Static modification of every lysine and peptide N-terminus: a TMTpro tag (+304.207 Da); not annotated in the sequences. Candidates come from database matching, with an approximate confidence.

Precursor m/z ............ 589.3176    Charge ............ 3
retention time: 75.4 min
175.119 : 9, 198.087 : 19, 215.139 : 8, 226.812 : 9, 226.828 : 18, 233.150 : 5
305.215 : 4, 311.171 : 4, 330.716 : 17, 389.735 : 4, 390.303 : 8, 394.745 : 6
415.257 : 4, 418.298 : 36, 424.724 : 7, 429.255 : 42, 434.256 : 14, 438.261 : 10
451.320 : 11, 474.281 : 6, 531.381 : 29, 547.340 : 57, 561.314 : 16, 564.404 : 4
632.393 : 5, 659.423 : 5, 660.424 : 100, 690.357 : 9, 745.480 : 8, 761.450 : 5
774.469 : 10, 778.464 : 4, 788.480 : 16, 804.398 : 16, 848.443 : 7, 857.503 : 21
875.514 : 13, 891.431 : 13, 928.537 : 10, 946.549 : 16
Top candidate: LLENTSNESWLR
How sure: very strong, 99%
Modifications: only the fixed ones; Mass error: -1.2 ppm; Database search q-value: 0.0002; Source protein: L-glutamate gamma-semialdehyde dehydrogenase (putA, Q6MNK1); Precursor neutral mass: 1764.931 Da; Residues the ladder does not order: W10-L11
Assignments:
175.119: y1
305.215: intact tag
390.303: a1
418.298: b1
474.281: y3
531.381: b2
561.314: y4
660.424: b3
690.357: y5
774.469: b4
804.398: y6
857.503: b5-H2O
875.514: b5
891.431: y7

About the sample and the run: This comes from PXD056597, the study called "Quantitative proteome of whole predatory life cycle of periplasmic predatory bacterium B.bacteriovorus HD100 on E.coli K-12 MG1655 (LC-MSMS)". Material from Bdellovibrio bacteriovorus HD100 was analysed. Sample conditions: strain: HD100 and K-12 MG1655; material: cell pellet; genotype: wild type; medium: Ca/HEPES buffer. Enzymatic digestion was performed using trypsin. Acquisition instrument: Orbitrap Fusion Lumos.